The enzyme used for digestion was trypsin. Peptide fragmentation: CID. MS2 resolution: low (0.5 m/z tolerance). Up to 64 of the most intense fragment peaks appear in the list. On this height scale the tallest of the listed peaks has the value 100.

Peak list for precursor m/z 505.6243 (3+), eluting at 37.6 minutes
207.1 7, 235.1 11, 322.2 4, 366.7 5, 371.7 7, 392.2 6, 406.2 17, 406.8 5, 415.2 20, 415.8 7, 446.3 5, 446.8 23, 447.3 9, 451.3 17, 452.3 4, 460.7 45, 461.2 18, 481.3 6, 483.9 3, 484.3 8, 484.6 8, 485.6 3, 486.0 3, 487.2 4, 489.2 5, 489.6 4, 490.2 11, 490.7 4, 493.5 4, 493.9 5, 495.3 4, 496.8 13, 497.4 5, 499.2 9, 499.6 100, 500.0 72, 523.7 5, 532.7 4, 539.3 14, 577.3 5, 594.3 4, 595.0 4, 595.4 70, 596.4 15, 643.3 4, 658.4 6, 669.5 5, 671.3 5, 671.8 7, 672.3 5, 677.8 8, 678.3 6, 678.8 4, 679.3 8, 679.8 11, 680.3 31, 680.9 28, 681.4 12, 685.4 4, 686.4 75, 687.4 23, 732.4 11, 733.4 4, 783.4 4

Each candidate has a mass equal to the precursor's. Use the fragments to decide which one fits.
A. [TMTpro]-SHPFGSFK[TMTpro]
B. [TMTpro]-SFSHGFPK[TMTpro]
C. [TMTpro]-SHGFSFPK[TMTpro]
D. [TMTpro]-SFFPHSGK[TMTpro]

It's D: [TMTpro]-SFFPHSGK[TMTpro]. Count of matched b and y ions: 7 for A, 6 for B, 7 for C and 12 for D.

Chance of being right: 99%
Fragment matches: y4 2+ 366.7; y5-H2O 2+ 406.2; y5 2+ 415.2; y1 451.3; y1 isotope 452.3; b5 2+ 460.7; parent-H2O 3+ 499.6; b2 539.3; y3 595.4; y3 isotope 596.4; a3 658.4; b3 686.4; b3 isotope 687.4; y4 732.4; y4 isotope 733.4; b4 783.4